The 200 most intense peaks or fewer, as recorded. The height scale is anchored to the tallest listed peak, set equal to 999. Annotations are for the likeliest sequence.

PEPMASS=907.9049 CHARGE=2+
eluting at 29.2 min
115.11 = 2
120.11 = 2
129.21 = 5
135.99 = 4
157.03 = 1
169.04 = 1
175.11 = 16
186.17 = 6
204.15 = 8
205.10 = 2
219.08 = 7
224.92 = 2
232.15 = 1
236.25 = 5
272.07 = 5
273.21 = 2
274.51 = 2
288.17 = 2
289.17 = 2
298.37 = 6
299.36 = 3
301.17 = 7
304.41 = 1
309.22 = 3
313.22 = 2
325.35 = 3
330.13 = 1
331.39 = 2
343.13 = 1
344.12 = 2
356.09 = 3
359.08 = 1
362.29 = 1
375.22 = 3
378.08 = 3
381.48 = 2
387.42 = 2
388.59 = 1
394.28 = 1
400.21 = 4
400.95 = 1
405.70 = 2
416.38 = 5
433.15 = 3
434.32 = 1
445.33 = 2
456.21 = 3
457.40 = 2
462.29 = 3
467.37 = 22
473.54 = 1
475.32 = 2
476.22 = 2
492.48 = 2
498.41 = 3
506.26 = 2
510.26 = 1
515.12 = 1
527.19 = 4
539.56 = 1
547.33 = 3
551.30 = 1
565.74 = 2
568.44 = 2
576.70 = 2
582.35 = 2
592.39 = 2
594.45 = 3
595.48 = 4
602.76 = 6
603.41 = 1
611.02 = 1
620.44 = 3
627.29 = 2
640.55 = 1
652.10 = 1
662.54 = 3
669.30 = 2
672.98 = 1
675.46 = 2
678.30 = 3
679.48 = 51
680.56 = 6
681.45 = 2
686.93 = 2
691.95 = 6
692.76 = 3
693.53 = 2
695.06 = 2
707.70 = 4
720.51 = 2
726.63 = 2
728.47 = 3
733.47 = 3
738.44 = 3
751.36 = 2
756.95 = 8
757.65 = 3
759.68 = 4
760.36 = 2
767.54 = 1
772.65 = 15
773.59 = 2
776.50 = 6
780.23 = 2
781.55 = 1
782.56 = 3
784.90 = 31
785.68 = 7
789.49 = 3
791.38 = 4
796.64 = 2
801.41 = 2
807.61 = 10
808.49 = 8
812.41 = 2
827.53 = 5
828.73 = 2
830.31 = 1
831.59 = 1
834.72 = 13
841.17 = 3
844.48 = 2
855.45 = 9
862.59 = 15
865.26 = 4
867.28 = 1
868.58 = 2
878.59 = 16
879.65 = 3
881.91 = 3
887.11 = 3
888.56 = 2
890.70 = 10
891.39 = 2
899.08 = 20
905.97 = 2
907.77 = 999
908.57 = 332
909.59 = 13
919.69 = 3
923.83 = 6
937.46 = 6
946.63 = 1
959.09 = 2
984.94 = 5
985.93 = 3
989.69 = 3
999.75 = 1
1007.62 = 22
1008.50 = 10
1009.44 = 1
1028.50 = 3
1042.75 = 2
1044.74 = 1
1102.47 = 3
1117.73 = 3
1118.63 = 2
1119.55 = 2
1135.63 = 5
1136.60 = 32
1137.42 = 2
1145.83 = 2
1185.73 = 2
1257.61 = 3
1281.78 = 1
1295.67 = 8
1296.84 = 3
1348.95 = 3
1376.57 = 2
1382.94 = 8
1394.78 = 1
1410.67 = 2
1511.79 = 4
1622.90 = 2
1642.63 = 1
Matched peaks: 175.11 = y1 +R, 467.37 = y3 +YE, 582.35 = y4 +D, 679.48 = y5 +P, 807.61 = y6 +Q, 878.59 = y7 +A, 1007.62 = y8 +E, 1135.63 = y9 +K, 1295.67 = y10 +C[Carbamidomethyl], 691.95 = y11^2 +S, 784.90 = y13^2 +GE, 834.72 = y14^2 +V, 937.46 = b8, 1136.60 = b10 +AQ, 789.49 = y6-H2O, 1117.73 = y9-H2O, 1622.90 = b14-H2O, 899.08 = precursor-H2O^2, 680.56 = y5+i, 879.65 = y7+i, 1008.50 = y8+i, 1137.42 = b10+i, 1296.84 = y10+i
Likeliest peptide: FVGESC[Carbamidomethyl]KEAQPDYER
Reliability: almost certain
Mods: carbamidomethylation on C6
Elemental formula: C77H115N21O28S
Calculated monoisotopic mass: 1813.7941 Da
Error: +0.6 ppm
Bond coverage: 12 of 14
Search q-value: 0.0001
Precursor neutral mass: 1813.795 Da
Stretches of unproven order: G3-E4, Y13-E14

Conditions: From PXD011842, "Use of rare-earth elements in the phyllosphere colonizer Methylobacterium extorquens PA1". Species: Methylorubrum extorquens PA1. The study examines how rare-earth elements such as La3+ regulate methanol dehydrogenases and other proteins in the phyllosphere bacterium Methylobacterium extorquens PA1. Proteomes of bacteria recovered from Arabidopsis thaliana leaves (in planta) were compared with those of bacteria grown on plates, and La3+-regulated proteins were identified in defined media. The sample: strain: PA1; material: bacterial cells. The digest was prepared with trypsin. Instrument: Orbitrap Fusion; fragmentation: HCD. MS2 resolution: low (0.5 m/z tolerance).